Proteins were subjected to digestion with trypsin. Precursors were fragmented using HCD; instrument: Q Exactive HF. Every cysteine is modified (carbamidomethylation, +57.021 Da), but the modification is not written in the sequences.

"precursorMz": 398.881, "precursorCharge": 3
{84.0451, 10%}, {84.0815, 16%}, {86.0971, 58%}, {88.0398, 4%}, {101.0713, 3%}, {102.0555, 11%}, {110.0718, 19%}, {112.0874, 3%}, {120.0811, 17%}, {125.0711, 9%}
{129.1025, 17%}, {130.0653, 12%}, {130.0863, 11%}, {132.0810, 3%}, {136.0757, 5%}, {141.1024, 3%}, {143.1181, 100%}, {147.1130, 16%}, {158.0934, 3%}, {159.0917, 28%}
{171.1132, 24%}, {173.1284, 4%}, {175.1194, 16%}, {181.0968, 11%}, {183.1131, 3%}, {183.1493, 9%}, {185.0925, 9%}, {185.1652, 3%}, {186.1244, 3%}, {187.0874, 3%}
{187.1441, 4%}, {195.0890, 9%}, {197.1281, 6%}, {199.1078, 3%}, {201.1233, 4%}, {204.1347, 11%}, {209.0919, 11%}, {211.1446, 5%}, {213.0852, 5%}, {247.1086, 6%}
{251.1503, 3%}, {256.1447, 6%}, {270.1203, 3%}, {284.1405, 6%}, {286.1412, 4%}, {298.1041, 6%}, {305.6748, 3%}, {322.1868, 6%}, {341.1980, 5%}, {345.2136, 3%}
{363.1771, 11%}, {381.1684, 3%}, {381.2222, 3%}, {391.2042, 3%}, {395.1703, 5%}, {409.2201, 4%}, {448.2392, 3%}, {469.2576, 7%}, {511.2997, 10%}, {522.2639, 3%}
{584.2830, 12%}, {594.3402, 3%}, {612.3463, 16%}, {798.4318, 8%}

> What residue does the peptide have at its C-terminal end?
K (lysine).

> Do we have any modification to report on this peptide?
None.

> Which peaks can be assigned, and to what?
147.1130 = y1; 204.1347 = y2; 341.1980 = y3; 511.2997 = y5; 612.3463 = y6; 798.4318 = y7; 448.2392 = y8(2+); 171.1132 = b2; 129.1025 = y1-H2O; 130.0863 = y1-NH3; 186.1244 = y2-H2O; 594.3402 = y6-H2O; 391.2042 = y7-NH3(2+); 143.1181 = a2; 195.0890 = GH internal; 256.1447 = PW-CO internal; 284.1405 = PW internal; 409.2201 = TLGH internal; 84.0451 = imm. E-H2O; 84.0815 = imm. K-NH3; 86.0971 = imm. L/I; 102.0555 = imm. E; 110.0718 = imm. H; 159.0917 = imm. W

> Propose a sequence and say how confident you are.
1. GIEPWTLGHGK (99%)